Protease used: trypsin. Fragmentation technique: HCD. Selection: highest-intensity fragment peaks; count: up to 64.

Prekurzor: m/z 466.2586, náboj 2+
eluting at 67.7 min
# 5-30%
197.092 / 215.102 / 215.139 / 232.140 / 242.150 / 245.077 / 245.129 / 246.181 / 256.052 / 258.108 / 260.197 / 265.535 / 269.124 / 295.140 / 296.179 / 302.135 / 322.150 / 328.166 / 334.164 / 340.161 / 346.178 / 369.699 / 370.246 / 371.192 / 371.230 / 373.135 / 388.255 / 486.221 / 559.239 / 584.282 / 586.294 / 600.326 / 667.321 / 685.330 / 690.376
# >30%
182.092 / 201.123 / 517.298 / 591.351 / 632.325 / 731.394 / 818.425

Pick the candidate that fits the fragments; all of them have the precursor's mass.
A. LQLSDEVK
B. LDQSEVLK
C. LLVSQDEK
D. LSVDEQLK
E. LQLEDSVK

D
Matched b and y ions stand at 4 for A, 2 for B, 1 for C, 7 for D and 4 for E.

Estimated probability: 0.99
Ions assigned: y2 at 260.197; y3 at 388.255; y4 at 517.298; y5 at 632.325; y6 at 731.394; y7 at 818.425; b2 at 201.123; y3-H2O at 370.246; y3-NH3 at 371.230; int VD at 215.102; int QL at 242.150; int DE at 245.077; int EQ at 258.108; int SVD at 302.135; int EQL at 371.192; int DEQ at 373.135; int DEQL at 486.221